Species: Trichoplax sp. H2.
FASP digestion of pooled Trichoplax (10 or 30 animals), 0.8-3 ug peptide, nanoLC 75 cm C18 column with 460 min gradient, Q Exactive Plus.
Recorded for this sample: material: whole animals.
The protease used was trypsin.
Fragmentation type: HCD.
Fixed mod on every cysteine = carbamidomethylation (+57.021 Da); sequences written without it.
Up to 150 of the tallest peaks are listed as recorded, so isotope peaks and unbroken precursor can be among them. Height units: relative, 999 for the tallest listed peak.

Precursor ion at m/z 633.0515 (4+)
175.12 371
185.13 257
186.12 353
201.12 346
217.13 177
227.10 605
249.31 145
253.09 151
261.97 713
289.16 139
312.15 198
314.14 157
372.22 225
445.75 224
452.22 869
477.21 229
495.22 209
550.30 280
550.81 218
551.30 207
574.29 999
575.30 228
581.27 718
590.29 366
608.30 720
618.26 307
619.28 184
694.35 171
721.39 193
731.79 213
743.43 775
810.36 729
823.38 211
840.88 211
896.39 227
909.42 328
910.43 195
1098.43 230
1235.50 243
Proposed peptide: ELHDILQALNFHCDEIEYNR, probability 0.99
Modifications: only the fixed ones
Calculated mass: 2528.1754 Da
Precursor mass error: +0.6 ppm
Explained intensity: 46%
Backbone bonds with an ion: 12 of 19
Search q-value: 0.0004
Observed mass: 2528.177 Da
What each peak is:
mz,ion
175.12,y(1)
185.13,internal-AL
253.09,internal-HD
289.16,y(2)
452.22,y(3)
477.21,b(4)-H2O
495.22,b(4)
581.27,y(4)
590.29,b(5)-H2O
608.30,b(5)
618.26,y(9)^2
694.35,y(5)
721.39,b(6)
823.38,y(6)
840.88,y(13)^2
896.39,y(14)-NH3^2
909.42,b(15)-H2O^2
1098.43,y(8)
1235.50,y(9)